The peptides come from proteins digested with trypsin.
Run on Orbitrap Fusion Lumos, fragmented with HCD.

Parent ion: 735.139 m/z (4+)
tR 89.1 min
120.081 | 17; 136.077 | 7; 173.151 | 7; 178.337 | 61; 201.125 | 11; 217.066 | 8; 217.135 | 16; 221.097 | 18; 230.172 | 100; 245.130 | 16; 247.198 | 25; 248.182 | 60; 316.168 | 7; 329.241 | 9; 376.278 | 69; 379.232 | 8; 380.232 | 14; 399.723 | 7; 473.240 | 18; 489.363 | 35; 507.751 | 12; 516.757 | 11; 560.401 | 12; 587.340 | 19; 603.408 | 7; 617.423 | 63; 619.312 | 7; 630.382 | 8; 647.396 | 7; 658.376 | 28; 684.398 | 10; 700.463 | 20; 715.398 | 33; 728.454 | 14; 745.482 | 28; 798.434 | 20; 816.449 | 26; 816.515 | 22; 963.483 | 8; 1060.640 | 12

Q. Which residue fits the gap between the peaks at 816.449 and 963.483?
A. A difference of 147.034 is observed; it matches methionine (M) with oxidation, residue mass 147.035.

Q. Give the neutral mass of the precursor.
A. 2936.527 Da, from (m/z − 1.00728) × 4.

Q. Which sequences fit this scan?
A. (tmt)-VSNGAGTM(ox)SVSLVADENPFAQGALK(tmt) 99%

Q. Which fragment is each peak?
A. 120.08 is imm. F | 201.13 is int SL | 217.14 is int PF-CO | 230.17 is intact tag | 245.13 is int PF | 316.17 is int PFA | 329.24 is b1 | 376.28 is y1 | 489.36 is y2 | 560.40 is y3 | 587.34 is b4 | 617.42 is y4 | 630.38 is a5 | 658.38 is b5 | 715.40 is b6 | 728.45 is y5-NH3 | 745.48 is y5 | 798.43 is b7-H2O | 816.45 is b7 | 816.52 is y6 | 963.48 is b8 | 1060.64 is y8

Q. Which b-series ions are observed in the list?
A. b1, b4, b5, b6, b7 and b8.